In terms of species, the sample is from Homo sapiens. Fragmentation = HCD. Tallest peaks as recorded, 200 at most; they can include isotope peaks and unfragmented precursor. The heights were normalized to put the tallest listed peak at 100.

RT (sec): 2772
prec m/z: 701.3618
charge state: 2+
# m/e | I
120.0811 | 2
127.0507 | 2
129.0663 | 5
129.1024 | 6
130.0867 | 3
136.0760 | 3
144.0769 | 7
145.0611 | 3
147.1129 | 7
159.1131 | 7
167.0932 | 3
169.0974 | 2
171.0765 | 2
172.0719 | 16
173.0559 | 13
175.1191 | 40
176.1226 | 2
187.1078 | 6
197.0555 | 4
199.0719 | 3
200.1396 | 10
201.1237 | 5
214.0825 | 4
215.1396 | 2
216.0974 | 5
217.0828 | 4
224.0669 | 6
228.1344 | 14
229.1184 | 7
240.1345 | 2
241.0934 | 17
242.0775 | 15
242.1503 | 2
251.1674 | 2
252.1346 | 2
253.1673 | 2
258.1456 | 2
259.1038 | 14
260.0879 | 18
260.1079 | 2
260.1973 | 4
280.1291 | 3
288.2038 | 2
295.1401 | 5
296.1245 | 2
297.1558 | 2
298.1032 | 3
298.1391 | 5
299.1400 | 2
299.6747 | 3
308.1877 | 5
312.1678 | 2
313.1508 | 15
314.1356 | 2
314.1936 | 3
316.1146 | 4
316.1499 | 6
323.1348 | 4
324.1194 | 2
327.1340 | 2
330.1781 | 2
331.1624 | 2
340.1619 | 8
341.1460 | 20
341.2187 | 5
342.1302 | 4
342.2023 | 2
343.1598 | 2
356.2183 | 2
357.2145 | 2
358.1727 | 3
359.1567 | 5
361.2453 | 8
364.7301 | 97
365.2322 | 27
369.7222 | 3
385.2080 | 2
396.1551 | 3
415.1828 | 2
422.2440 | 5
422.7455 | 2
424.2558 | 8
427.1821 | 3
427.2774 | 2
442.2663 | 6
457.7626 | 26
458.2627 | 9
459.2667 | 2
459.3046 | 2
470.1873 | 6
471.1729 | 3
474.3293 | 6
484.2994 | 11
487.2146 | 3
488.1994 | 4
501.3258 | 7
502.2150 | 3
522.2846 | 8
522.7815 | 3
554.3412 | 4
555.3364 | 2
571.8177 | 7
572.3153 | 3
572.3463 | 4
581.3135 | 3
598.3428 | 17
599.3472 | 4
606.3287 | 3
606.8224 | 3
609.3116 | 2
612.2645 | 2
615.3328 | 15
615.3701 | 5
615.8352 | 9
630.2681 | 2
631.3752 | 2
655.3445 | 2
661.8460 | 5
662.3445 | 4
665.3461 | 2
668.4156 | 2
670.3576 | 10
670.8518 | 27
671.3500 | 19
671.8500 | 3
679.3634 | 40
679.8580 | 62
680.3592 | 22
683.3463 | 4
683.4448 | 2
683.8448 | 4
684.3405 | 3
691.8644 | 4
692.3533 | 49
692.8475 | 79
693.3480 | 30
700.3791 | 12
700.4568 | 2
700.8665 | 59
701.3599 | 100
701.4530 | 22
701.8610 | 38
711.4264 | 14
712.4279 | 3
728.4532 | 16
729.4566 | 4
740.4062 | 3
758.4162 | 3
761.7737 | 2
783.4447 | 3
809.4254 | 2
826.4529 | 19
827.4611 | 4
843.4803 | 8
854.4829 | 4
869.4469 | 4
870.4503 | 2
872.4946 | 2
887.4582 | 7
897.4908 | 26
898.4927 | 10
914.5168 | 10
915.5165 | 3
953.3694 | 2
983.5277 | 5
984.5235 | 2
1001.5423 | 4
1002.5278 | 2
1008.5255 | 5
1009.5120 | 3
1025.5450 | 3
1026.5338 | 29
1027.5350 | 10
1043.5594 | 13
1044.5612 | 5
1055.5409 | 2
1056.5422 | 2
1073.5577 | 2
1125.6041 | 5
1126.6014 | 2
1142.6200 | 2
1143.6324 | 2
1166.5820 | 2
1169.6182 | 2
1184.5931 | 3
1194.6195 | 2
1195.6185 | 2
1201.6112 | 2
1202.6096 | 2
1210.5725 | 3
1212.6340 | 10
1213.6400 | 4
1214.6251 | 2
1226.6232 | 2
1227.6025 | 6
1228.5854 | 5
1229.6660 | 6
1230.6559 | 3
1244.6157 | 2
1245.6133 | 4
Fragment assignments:
175.1191	y1
501.3258	y4
615.3701	y5
728.4532	y6
364.7301	y6^2
843.4803	y7
422.2440	y7^2
914.5168	y8
457.7626	y8^2
1043.5594	y9
522.2846	y9^2
1142.6200	y10
571.8177	y10^2
1229.6660	y11
615.3328	y11^2
173.0559	b1
260.0879	b2
359.1567	b3
488.1994	b4
1227.6025	b11
314.1936	y2-NH3
427.2774	y3-NH3
484.2994	y4-NH3
598.3428	y5-NH3
711.4264	y6-NH3
356.2183	y6-NH3^2
826.4529	y7-NH3
897.4908	y8-NH3
1025.5450	y9-H2O
1026.5338	y9-NH3
1125.6041	y10-NH3
1212.6340	y11-NH3
606.3287	y11-H2O^2
606.8224	y11-NH3^2
242.0775	b2-H2O
341.1460	b3-H2O
342.1302	b3-NH3
470.1873	b4-H2O
471.1729	b4-NH3
1210.5725	b11-NH3
145.0611	a1
331.1624	a3
692.3533	parent-H2O^2
692.8475	parent-NH3^2
701.3599	parent^2
144.0769	internal NG-CO
159.1131	internal SV-CO
169.0974	internal SV-H2O
172.0719	internal NG
187.1078	internal SV
200.1396	internal IN-CO
201.1237	internal VE-CO
228.1344	internal IN
229.1184	internal VE
298.1032	internal EAD-H2O
298.1391	internal SVE-H2O
316.1146	internal EAD
316.1499	internal SVE
343.1598	internal DIN
415.1828	internal VEAD
176.1226	y1 isotope
299.1400	internal SVE-H2O isotope
365.2322	y6^2 isotope
422.7455	y7^2 isotope
458.2627	y8^2 isotope
522.7815	y9^2 isotope
572.3153	y10^2 isotope
599.3472	y5-NH3 isotope
615.8352	y11^2 isotope
693.3480	parent-NH3^2 isotope
701.8610	parent^2 isotope
712.4279	y6-NH3 isotope
729.4566	y6 isotope
827.4611	y7-NH3 isotope
898.4927	y8-NH3 isotope
915.5165	y8 isotope
1027.5350	y9-NH3 isotope
1044.5612	y9 isotope
1126.6014	y10-NH3 isotope
1143.6324	y10 isotope
1213.6400	y11-NH3 isotope
Possible sequences: {"(+43.01)-Q(+0.98)SVEADINGLRR": "confident"}
Formula: C56H96N20O22; Calculated monoisotopic mass: 1400.7008 Da; Error: +5.9 ppm; Share of listed intensity explained: 61%; Cleavages seen: 9 of 11; Neutral mass: 1400.709 Da; Residues whose order the peaks leave open: G9-R11